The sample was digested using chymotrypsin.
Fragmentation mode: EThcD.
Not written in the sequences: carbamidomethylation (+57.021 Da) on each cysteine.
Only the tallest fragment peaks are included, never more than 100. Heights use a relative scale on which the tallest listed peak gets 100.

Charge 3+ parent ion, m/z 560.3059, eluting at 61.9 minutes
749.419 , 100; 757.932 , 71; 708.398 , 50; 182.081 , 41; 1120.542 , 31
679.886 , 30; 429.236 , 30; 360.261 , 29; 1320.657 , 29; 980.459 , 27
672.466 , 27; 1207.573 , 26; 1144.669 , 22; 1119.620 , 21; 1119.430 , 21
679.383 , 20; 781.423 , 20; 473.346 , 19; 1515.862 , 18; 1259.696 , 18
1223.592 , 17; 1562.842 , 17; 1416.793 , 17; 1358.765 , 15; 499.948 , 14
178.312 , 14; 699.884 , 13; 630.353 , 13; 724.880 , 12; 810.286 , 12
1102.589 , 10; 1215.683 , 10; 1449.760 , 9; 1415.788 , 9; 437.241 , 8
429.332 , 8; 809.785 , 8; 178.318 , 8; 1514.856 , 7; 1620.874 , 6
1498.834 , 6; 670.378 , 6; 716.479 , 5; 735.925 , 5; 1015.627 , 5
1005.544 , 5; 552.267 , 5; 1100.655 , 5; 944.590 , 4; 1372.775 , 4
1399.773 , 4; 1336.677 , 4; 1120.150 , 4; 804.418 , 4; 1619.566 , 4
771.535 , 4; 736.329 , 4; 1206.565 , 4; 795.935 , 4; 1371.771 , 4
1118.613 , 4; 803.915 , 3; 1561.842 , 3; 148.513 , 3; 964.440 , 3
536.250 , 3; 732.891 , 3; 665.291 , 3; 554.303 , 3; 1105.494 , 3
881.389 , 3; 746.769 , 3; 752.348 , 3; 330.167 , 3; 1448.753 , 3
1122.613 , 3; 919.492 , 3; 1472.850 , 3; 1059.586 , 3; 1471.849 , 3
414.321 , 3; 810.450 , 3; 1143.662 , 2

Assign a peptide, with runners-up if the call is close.
- TLKISRVEAEDVGVY | 99%

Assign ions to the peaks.
y1: 182.081
c3: 360.261
y4: 437.241
c4: 473.346
z5: 536.250
y5: 552.267
precursor-H2O^3+: 554.303
c11^2+: 630.353
z6: 665.291
c12^2+: 679.886
b13^2+: 699.884
c13^2+: 708.398
c6: 716.479
z13^2+: 724.880
y13^2+: 732.891
z7: 736.329
b14^2+: 749.419
y7: 752.348
c14^2+: 757.932
z14^2+: 781.423
y8: 881.389
c8: 944.590
z9: 964.440
y9: 980.459
c9: 1015.627
z10: 1120.542
c10-H: 1143.662
c10: 1144.669
y11-NH3: 1206.565
z11: 1207.573
y11: 1223.592
c11: 1259.696
z12: 1320.657
y12: 1336.677
c12: 1358.765
c13: 1415.788
z13: 1448.753
z13+H: 1449.760
c14: 1514.856
z14: 1561.842
z14+H: 1562.842

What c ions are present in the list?
c3, c4, c6, c8, c9, c10, c11, c12, c13 and c14.

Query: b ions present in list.
b13 and b14.